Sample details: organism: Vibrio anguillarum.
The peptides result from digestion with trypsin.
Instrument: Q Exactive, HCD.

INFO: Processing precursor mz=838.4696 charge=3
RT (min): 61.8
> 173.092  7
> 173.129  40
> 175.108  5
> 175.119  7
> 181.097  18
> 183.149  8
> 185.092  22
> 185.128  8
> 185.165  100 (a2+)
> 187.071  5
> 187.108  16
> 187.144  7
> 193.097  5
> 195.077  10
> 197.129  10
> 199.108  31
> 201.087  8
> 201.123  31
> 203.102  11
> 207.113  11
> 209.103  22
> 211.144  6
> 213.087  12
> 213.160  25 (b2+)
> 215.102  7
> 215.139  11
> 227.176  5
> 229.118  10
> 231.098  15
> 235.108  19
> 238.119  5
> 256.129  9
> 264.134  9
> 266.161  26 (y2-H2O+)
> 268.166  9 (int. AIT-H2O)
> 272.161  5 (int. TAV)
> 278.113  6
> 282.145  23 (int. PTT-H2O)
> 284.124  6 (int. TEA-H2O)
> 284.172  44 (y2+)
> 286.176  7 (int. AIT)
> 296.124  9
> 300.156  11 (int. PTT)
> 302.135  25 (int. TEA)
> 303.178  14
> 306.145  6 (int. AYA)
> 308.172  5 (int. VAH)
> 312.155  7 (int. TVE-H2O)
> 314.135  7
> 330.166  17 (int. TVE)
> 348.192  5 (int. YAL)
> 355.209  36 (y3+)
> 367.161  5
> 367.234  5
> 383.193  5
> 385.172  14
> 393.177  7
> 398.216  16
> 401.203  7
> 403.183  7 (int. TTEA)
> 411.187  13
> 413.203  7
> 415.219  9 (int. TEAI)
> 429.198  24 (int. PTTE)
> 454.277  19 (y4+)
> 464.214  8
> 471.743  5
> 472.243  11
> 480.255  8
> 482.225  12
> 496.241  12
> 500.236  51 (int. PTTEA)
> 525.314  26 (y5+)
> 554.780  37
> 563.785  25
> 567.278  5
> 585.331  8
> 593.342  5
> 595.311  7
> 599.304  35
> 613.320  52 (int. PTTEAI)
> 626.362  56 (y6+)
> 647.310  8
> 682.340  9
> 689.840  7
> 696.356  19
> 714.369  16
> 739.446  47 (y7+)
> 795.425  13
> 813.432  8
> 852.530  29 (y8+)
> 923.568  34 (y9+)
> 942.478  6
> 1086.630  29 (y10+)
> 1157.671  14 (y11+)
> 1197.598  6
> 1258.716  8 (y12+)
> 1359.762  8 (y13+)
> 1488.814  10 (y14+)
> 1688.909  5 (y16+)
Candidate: LVPTTEAITVETTAYALLTAVAHK
How sure: 0.99
Close rivals: none found
Explained intensity: 50% | Cleavages seen: 15 of 23 | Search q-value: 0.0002 | Measured neutral mass: 2512.387 Da